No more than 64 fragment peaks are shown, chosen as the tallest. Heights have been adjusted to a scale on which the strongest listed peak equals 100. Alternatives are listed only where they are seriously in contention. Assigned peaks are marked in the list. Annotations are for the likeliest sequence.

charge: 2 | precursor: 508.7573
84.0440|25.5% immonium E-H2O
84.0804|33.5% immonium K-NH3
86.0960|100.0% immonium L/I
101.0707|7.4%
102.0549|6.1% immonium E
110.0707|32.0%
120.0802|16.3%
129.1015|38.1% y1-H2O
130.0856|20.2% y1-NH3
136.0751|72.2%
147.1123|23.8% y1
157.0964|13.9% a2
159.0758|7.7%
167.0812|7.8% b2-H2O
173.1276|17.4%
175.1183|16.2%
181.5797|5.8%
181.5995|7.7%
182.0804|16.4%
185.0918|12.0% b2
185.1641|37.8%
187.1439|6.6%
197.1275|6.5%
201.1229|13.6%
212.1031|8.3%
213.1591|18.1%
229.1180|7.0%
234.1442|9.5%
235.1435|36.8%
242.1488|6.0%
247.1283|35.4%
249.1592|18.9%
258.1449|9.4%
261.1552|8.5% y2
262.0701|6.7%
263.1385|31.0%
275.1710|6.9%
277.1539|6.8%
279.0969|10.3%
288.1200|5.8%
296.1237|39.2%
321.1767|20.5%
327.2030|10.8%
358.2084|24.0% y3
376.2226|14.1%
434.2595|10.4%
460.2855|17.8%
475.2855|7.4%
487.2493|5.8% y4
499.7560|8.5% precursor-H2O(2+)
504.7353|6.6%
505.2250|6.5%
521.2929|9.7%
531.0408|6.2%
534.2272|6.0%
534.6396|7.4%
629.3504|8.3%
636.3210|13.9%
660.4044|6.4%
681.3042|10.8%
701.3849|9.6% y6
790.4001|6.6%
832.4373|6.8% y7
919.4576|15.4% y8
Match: PSMTLEPNK, 99%
Mods: none | Elemental formula: C43H73N11O15S | Calculated monoisotopic mass: 1015.5008 Da | Precursor error: -0.8 ppm | Matched intensity: 34% | Backbone bonds with an ion: 7 of 8 | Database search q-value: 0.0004 | Source protein: CD276 antigen (CD276, Q5ZPR3) | Taxon: Homo sapiens | Precursor neutral mass: 1015.500 Da | Residues whose order the peaks leave open: T4-L5

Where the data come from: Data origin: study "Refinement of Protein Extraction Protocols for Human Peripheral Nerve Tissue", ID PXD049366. Sample: Homo sapiens. Sample details: material: sural nerve tissue, fresh frozen; extract: RIPA buffer then 8 M urea, Bullet Blender; dose: 10000 µg tissue. Protease: trypsin. MS2 spectra: HCD, acquired on Orbitrap Eclipse.